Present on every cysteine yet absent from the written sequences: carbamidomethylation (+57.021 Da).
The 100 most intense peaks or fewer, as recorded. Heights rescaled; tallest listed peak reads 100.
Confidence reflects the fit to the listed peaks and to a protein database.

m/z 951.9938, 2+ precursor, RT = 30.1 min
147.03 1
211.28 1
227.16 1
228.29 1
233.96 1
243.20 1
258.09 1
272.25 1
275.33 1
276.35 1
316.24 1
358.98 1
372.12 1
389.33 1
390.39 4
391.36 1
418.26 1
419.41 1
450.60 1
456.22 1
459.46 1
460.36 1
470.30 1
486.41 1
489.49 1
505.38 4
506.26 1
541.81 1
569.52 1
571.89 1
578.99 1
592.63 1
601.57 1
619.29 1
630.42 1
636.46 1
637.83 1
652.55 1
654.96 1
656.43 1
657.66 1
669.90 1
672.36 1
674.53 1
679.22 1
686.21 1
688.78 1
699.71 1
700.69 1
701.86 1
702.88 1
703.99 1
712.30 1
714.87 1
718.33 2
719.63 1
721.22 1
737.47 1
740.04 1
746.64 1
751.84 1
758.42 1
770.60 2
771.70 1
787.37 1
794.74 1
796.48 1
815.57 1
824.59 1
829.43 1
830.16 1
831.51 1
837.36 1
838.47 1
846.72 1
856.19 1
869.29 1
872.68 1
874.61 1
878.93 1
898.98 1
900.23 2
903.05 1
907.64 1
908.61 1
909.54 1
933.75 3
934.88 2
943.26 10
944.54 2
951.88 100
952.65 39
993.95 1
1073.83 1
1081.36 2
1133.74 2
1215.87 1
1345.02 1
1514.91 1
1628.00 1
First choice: VQTTEEAAERSGLAALEK [secure]
Modifications: none
Matched intensity: 9%
Bonds covered: 7 of 17
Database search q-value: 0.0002
Protein match: DUF1508 domain-containing protein (BK022_15025, A0A1S1P5Y1)
Protein's organism: Methylorubrum extorquens
Peak identities:
* 147.03 = y_1
* 211.28 = b_2-NH3
* 228.29 = b_2
* 258.09 = y_2-H2O
* 276.35 = y_2
* 372.12 = y_3-NH3
* 389.33 = y_3
* 460.36 = y_4
* 737.47 = y_14++
* 878.93 = b_17++
* 943.26 = precursor-H2O++
* 944.54 = y_9
* 1514.91 = b_15
* 1628.00 = b_16

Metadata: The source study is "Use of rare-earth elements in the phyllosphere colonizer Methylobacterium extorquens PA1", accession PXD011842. Species sampled: Methylorubrum extorquens PA1. Experimental condition: strain: PA1; material: bacterial cells. Peptides were produced with trypsin as the protease. Instrument: Orbitrap Fusion (fragmentation by HCD). Fragment m/z values are accurate only to about 0.5.